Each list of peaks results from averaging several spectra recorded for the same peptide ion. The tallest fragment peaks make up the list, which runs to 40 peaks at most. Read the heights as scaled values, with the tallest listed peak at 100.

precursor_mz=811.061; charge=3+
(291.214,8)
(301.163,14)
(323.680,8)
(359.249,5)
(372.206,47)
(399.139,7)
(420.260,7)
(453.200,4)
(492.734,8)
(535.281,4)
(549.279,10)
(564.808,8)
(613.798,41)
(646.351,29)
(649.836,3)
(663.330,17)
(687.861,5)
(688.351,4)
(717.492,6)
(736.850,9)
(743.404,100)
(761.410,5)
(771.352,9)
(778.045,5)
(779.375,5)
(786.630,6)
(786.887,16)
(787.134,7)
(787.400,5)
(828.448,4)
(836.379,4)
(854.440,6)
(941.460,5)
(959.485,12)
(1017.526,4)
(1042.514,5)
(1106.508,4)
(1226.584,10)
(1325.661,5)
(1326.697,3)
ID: (+144.10)-SS(+79.97)PK(+144.10)SEIEVM(+15.99)SEPPEEK(+144.10)
Confidence: favoured, 80%
Competing matches: (+144.10)-S(+79.97)SPK(+144.10)SEIEVM(+15.99)SEPPEEK(+144.10) - outside chance, 15%
The doubt is over which residue is modified.
Fragment assignments (top candidate): y_1 (291.214), b_2-H3PO4 (301.163), y_4++ (323.680), y_5++ (372.206), b_2 (399.139), y_2 (420.260), EPPE internal (453.200), b_6++ (492.734), b_8-H3PO4++ (564.808), b_8++ (613.798), y_4 (646.351), b_9++ (663.330), b_10-H3PO4++ (687.861), b_10-H3PO4++ 13C (688.351), b_10++ (736.850), y_5 (743.404), b_11-H2O++ (771.352), PK(+144.10)SEIE internal (828.448), b_12-NH3++ (836.379), y_6-H2O (854.440), y_7-H2O (941.460), y_7 (959.485), y_8-CH4SO (1042.514), y_8 (1106.508), b_8 (1226.584), b_9 (1325.661)

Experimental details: Sample: Mus musculus. Fragmentation | HCD.